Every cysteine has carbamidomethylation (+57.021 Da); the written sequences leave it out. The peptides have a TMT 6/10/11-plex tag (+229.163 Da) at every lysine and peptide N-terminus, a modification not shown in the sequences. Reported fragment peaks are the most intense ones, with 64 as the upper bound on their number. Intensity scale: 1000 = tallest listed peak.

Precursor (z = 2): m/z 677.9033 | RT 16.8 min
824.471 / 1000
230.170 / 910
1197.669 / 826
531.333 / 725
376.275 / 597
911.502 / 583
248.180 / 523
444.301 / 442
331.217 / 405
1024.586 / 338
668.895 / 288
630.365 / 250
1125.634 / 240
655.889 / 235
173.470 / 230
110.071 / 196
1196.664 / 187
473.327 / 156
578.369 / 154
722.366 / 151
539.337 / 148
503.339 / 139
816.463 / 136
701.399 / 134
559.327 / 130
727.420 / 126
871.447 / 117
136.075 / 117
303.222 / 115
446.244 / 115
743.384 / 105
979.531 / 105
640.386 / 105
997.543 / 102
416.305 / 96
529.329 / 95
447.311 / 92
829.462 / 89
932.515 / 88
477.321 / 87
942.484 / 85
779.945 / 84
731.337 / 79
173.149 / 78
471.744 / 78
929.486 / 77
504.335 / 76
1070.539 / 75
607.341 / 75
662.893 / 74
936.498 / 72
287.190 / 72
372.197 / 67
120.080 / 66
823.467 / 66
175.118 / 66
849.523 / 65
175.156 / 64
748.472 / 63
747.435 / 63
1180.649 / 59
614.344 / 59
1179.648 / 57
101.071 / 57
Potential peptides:
- TLSPSTYK (prob. 99%)
Elemental formula: C56[13C]8H105N11[15N]2O18 | Precursor mass error: +0.8 ppm | Share of listed intensity explained: 52% | Bonds covered: 7 of 7 | Organism: Chaetomium thermophilum | Observed mass: 1353.792 Da
Ion assignments: {"Y immonium": 136.075, "tag ion": 230.170, "a1": 303.222, "b1": 331.217, "y1": 376.275, "a2": 416.305, "b2": 444.301, "a3": 503.339, "b3": 531.333, "y2": 539.337, "y3": 640.386, "p-18(2+)": 668.895, "y4": 727.420, "b6": 816.463, "y5": 824.471, "y6": 911.502, "b7": 979.531, "y7": 1024.586}
Probably co-isolated: QQQEQAQLTAVTTK, charge 3, m/z 678.05; its peaks: y2 477.321, y3 578.369, b3 614.344, b4 743.384, y5 748.472, y6 849.523, b5 871.447, b6 942.484, b7 1070.539

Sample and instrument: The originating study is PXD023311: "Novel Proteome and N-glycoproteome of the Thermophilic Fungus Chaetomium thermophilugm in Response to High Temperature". The analysed material came from Thermochaetoides thermophila. Experimental condition: strain: CGMCC 3.17990; material: mycelium; medium: CCM medium; time: 3 days growth; temperature: 30, 50 and 55 °C mixed in one TMT set; fraction: 1. Proteolytic enzyme: trypsin. Mass spectrometer Q Exactive Plus, fragmentation HCD.